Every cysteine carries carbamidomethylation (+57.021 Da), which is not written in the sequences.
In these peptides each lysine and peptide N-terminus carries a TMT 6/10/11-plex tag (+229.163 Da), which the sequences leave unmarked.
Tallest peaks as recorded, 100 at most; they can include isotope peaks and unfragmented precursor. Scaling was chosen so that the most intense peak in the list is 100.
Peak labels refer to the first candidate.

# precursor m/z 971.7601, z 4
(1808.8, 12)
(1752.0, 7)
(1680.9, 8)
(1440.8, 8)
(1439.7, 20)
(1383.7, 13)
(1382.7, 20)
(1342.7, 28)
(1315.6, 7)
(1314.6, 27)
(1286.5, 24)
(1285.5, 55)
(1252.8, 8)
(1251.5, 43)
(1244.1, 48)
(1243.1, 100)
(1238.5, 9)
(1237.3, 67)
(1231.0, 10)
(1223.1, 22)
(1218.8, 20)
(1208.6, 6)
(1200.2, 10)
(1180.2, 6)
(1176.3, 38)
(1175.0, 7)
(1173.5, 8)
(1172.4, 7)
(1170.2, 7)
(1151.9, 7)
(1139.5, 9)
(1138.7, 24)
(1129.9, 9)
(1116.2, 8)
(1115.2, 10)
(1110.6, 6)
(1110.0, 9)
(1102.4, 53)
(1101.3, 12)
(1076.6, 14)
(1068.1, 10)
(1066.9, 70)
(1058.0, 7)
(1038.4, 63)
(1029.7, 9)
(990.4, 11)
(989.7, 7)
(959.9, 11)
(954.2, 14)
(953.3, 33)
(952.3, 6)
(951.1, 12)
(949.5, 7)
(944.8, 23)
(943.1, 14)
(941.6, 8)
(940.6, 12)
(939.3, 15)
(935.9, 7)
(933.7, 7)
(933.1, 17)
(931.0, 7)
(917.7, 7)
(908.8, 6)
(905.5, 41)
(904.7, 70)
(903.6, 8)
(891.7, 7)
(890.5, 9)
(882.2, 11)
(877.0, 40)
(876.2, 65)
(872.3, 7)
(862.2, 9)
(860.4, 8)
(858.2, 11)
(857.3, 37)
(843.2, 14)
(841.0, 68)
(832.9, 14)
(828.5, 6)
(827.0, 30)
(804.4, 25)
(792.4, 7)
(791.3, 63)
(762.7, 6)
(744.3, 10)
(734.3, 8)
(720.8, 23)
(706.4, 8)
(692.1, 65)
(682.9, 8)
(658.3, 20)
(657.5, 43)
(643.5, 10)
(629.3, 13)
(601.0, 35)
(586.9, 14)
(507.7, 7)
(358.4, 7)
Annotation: no assignments
First choice: unknown
Measured neutral mass: 3883.011 Da

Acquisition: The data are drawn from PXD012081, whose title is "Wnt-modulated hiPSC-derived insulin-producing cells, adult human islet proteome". Taxon: Homo sapiens. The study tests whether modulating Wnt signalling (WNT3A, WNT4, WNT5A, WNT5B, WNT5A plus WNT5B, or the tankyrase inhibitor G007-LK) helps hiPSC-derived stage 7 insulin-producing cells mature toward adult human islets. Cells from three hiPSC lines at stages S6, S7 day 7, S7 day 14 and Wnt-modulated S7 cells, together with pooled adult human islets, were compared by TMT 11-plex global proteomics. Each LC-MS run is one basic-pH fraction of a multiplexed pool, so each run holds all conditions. Conditions of this sample: run type: fraction series; material: hiPSC-derived pancreatic endocrine cells and adult pancreatic islets (mixed in TMT pool); extract: basic pH reversed-phase peptide fraction. Proteins were subjected to digestion with trypsin. Fragmentation was carried out by CID, with Orbitrap Fusion as the instrument. Expect fragment mass errors of up to 0.5 m/z.